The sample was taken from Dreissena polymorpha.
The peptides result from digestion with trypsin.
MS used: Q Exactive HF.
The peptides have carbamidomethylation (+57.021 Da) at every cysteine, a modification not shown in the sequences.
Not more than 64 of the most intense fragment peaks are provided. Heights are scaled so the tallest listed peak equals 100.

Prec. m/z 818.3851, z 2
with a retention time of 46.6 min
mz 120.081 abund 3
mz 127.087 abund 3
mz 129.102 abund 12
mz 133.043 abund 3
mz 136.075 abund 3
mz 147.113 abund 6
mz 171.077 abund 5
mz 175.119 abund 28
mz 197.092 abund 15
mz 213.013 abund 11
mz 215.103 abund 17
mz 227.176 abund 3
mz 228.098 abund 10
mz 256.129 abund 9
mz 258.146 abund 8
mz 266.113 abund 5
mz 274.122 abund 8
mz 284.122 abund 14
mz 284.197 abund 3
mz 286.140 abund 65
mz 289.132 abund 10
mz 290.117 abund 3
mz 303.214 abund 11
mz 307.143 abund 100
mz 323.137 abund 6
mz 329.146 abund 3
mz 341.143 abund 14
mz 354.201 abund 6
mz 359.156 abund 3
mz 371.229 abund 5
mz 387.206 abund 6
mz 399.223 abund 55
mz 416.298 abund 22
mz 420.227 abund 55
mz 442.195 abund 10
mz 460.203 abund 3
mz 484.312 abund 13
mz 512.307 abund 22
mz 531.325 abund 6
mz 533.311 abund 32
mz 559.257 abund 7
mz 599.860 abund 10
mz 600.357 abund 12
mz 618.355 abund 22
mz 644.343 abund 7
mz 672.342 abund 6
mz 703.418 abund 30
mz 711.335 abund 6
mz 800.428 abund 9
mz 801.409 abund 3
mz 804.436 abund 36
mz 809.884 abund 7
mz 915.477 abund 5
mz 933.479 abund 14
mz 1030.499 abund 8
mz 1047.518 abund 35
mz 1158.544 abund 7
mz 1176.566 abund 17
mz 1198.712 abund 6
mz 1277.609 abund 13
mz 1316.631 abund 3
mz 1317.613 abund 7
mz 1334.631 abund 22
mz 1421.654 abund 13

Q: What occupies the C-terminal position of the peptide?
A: It is arginine (R).

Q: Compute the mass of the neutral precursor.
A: Mass (neutral) 1634.756 Da, computed as (m/z − 1.00728) × 2.

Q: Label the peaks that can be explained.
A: 175.119 is y1, 303.214 is y2, 416.298 is y3, 531.325 is y4, 618.355 is y5, 804.436 is y6, 933.479 is y7, 1047.518 is y8, 1176.566 is y9, 1277.609 is y10, 1334.631 is y11, 1421.654 is y12, 711.335 is y12(2+), 215.103 is b2, 359.156 is b4, 460.203 is b5, 1030.499 is y8-NH3, 1158.544 is y9-H2O, 1316.631 is y11-H2O, 1317.613 is y11-NH3, 197.092 is b2-H2O, 284.122 is b3-H2O, 341.143 is b4-H2O, 442.195 is b5-H2O

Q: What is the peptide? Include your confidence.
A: (ac)-ATSGTENEWSDIKR - almost certain, 99%

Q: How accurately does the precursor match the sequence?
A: theoretical_mz=818.3841; error=+1.2 ppm.

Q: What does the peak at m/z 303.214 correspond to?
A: At m/z 303.214 the ion is y2, which denotes the last 2 residues (KR), charge 1+.

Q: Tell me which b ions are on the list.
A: b2, b4 and b5.